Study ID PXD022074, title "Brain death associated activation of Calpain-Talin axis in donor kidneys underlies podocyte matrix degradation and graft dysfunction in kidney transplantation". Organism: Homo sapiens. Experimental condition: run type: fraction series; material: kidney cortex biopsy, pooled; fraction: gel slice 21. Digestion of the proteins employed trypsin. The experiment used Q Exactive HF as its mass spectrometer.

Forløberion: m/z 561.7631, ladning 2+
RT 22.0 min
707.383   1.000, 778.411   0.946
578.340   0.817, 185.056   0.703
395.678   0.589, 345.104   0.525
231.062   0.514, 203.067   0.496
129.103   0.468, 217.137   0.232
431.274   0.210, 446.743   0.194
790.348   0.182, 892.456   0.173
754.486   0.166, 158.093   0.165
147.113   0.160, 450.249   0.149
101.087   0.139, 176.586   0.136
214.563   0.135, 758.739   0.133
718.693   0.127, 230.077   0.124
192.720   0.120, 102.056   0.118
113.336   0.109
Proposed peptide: DDNAEFRQK
Probability correct: 99%
PTMs: none
Molecular formula: C46H71N15O18
Bond coverage: 6 of 8
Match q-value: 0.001
Protein: Succinate--CoA ligase [GDP-forming] subunit beta, mitochondrial (SUCLG2, Q96I99)
Residues: 263-271
Observed mass: 1121.512 Da
Cleavage: one end was not made by the enzyme
Fragment annotation: 147.113 is y1; 431.274 is y3; 578.340 is y4; 707.383 is y5; 778.411 is y6; 892.456 is y7; 446.743 is y7++; 231.062 is b2; 345.104 is b3; 129.103 is y1-H2O; 203.067 is a2; 230.077 is internal DN; 102.056 is imm(E)